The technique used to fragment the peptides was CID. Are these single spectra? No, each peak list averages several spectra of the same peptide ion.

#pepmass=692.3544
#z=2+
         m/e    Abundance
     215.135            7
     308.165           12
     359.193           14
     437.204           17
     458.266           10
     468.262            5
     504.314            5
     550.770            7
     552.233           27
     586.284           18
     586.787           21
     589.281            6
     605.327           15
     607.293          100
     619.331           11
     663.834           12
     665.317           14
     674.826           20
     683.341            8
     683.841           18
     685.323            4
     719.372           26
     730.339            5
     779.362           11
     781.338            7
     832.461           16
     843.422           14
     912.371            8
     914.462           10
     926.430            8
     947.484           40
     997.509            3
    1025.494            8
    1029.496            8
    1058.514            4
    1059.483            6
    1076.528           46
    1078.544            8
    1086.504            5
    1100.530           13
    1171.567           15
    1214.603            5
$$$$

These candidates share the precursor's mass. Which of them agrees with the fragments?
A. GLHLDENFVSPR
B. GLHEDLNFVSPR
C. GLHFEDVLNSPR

B
Count the b and y ions that match: 12 for A, 16 for B and 6 for C.

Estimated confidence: 99%
Peak labels: y3 = 359.193, y4 = 458.266, y5 = 605.327, y6 = 719.372, y7 = 832.461, y8 = 947.484, y9 = 1076.528, y10++ = 607.293, y11++ = 663.834, b3 = 308.165, b4 = 437.204, b5 = 552.233, b6 = 665.317, b7 = 779.362, b8 = 926.430, b9 = 1025.494, y9-H2O = 1058.514, y9-NH3 = 1059.483, a9 = 997.509, p-H2O++ = 683.341, p-NH3++ = 683.841